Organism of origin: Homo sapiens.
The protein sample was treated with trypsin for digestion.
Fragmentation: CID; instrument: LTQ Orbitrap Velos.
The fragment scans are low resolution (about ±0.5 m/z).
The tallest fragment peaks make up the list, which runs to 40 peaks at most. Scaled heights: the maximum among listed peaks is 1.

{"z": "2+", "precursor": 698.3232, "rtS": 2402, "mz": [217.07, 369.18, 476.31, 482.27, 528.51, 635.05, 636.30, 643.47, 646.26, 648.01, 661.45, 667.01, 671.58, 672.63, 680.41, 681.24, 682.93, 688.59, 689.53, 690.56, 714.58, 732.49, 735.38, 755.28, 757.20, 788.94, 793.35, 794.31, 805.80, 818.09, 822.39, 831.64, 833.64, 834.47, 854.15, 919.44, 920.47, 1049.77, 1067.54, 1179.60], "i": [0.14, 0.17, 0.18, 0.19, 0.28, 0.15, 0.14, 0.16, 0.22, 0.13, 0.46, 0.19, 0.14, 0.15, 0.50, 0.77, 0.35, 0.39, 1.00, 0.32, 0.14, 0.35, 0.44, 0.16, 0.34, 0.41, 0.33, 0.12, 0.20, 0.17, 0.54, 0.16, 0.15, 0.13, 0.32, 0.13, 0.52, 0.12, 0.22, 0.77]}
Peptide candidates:
1) SQIFSTASDNQPT	almost certain
Modifications: none
Theoretical neutral mass: 1394.6314 Da
Share of listed intensity explained: 40%
Protein: Endoplasmic reticulum chaperone BiP (HSPA5, P11021)
Protein positions: 448-460
Protein's organism: Homo sapiens
Observed mass: 1394.632 Da
Specificity: one end was not made by the enzyme
Residues the ladder does not order: S1-I3, S5-T6, D9-Q11, P12-T13
Fragment matches:
217.07,y(2)
476.31,b(4)
661.45,y(6)
689.53,precursor-H2O++
732.49,y(7)
735.38,b(7)
822.39,b(8)
919.44,b(9)-H2O
920.47,y(9)
1067.54,y(10)
1179.60,b(11)